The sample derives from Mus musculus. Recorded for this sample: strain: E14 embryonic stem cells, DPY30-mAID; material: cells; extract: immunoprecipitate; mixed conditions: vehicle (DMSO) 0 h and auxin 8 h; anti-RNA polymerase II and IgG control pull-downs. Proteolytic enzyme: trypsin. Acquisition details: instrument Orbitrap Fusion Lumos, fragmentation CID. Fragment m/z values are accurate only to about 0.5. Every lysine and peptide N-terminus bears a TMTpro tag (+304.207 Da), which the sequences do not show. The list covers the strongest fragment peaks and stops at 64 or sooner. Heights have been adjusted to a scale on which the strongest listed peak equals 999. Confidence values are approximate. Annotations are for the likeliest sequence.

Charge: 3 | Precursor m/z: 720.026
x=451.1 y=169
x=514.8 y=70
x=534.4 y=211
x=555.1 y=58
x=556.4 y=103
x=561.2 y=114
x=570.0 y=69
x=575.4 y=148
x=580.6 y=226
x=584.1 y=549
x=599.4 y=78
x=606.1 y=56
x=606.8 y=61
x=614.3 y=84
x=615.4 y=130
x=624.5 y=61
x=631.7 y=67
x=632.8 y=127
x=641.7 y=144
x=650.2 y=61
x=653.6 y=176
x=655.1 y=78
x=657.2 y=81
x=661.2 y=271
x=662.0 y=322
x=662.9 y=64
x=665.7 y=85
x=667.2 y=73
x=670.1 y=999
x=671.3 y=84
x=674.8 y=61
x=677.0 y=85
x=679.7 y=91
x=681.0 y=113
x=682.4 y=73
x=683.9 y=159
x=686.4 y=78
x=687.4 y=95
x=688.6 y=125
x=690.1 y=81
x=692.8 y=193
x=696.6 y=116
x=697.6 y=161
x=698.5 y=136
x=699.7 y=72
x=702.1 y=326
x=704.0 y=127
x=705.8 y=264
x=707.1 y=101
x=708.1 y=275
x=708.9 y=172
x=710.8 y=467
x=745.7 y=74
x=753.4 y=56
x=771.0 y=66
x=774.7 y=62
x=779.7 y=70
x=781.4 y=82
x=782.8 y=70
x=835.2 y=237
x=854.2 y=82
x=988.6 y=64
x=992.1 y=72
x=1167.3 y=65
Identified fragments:
- y9++, 556.4
- b7++, 580.6
- b8++, 662.0
- b9-H2O++ or b3, 702.1
- b9++, 710.8
- b11++, 835.2
- y14++, 854.2
Interpretation: FSYESELYPTFSDIR
Match confidence: fairly high
Mods: only the fixed ones
Calculated mass: 2157.0591 Da
Cleavages seen: 6 of 14
From protein: Serine/threonine-protein kinase RIO2 (Riok2, Q9CQS5)
Precursor neutral mass: 2157.056 Da